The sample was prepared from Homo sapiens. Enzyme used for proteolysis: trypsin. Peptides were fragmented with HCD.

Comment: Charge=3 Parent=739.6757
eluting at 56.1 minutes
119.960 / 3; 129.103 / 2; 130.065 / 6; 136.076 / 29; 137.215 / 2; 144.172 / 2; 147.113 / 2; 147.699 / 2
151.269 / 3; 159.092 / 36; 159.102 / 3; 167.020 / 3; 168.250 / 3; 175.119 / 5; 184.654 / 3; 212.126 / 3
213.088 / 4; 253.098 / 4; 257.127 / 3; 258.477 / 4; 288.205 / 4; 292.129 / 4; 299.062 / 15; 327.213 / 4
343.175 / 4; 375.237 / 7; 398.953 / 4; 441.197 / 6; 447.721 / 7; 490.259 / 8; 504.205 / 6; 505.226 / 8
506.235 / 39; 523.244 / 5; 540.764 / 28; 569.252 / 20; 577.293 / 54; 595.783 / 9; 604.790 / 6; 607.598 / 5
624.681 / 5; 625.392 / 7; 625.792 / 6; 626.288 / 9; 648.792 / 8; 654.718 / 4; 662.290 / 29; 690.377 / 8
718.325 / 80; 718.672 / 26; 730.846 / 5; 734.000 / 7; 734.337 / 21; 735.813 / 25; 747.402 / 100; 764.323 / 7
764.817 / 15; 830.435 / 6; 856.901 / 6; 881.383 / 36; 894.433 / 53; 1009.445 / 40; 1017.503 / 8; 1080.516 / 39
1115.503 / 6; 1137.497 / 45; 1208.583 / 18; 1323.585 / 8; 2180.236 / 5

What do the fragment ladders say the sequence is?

For the precursor at m/z 739.6757 in charge state 3+, the neutral mass is 2216.005 Da.

Stepping through the y ions from the C-terminus, beginning from water plus a proton (19.018):
y1 175.119: +156.101 = R
y2 288.205: +113.086 = L/I
y3 375.237: +87.032 = S
y4 490.259: +115.022 = D
y5 577.293: +87.034 = S
y6 690.377: +113.084 = L/I
y7 747.402: +57.025 = G
y8 894.433: +147.031 = M(+15.99)
y9 1080.516: +186.083 = W
y10 1208.583: +128.067 = Q
What remains between the final y ion and the whole peptide (MH+)? 1008.43 = a gap, not read here

b series from the N-terminal end, starting value H+ (1.007):
b? 343.175: +342.168 = possibly R + W
b? 506.235: +163.060 = Y
b? 718.325: +212.090 = possibly D + P
b? 881.383: +163.058 = Y
b? 1009.445: +128.062 = Q
b? 1137.497: +128.052 = Q
b? 1323.585: +186.088 = W

The steps fix <gap 342.168>Y<gap 212.090>YQQWM[+15.9949]GLSDSLR, where a mass stands for residues that they leave open. L is written for L/I.

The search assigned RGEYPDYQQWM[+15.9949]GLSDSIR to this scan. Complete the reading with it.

342.168 = RGE (calculated 342.165)
212.090 = PD (calculated 212.080)
Peptide mass: 2215.996 Da (calculated).

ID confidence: secure, 99%
Interpreted peaks: 175.119 -> y(1), 288.205 -> y(2), 375.237 -> y(3), 490.259 -> y(4), 577.293 -> y(5), 690.377 -> y(6), 747.402 -> y(7), 894.433 -> y(8), 447.721 -> y(8)^2, 1080.516 -> y(9), 540.764 -> y(9)^2, 1208.583 -> y(10), 604.790 -> y(10)^2, 343.175 -> b(3), 506.235 -> b(4), 718.325 -> b(6), 881.383 -> b(7), 441.197 -> b(7)^2, 1009.445 -> b(8), 505.226 -> b(8)^2, 1137.497 -> b(9), 569.252 -> b(9)^2, 1323.585 -> b(10), 662.290 -> b(10)^2, 735.813 -> b(11)^2, 764.323 -> b(12)^2, 830.435 -> y(8)-64, 595.783 -> y(10)-18^2, 734.000 -> parent-17^3, 213.088 -> int. PD, 257.127 -> int. QQ, 292.129 -> int. YQ, 136.076 -> imm(Y), 159.092 -> imm(W)